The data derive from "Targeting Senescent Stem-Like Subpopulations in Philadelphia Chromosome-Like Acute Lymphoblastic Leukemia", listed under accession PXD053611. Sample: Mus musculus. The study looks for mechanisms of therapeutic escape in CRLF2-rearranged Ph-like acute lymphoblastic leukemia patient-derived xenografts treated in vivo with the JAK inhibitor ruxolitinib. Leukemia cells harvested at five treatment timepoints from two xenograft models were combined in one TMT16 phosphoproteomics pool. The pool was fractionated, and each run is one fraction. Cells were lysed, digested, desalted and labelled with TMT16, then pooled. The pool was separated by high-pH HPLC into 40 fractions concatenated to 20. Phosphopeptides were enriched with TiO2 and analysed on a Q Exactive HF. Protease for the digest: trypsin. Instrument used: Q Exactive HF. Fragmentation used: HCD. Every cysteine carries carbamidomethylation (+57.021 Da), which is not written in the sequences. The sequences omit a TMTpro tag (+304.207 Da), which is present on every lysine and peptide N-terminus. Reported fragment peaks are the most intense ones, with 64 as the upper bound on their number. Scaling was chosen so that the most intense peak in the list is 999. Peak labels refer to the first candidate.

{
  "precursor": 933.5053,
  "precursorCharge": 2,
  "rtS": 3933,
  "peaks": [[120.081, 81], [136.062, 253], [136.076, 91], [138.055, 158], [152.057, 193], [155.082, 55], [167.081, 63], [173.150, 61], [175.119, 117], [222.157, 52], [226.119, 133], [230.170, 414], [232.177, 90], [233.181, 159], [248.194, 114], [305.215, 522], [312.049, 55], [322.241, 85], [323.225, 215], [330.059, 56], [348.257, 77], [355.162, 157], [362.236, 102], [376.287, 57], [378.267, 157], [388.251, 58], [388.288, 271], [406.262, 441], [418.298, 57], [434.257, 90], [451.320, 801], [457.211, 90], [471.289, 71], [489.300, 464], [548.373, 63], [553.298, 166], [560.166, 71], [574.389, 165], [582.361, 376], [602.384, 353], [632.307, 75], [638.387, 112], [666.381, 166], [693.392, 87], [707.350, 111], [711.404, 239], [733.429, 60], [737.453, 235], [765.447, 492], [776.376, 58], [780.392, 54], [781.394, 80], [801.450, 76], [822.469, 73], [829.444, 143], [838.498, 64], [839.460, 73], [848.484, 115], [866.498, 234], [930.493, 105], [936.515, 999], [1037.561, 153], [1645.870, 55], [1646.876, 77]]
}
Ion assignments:
m/z 451.320: y1 +K
m/z 582.361: y2 +M
m/z 711.404: y3 +E
m/z 839.460: y4 +Q
m/z 936.515: y5 +P
m/z 1037.561: y6 +T
m/z 406.262: b1 +T
m/z 553.298: b2 +M(ox)
m/z 666.381: b3 +L
m/z 829.444: b4 +Y
m/z 930.493: b5 +T
m/z 693.392: y3-H2O
m/z 489.300: b2-CH4SO
m/z 602.384: b3-CH4SO
m/z 765.447: b4-CH4SO
m/z 866.498: b5-CH4SO
m/z 378.267: a1
m/z 638.387: a3
m/z 801.450: a4
m/z 355.162: int. PQE
m/z 136.076: imm(Y)
m/z 305.215: intact tag
Best hit: TM(ox)LYTPQEMK
Assignment confidence: 0.99
Mods: oxidation on M2
Monoisotopic mass: 1864.9924 Da
Mass error: +2.0 ppm
Cleavages seen: 9 of 9
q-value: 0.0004
Precursor neutral mass: 1864.996 Da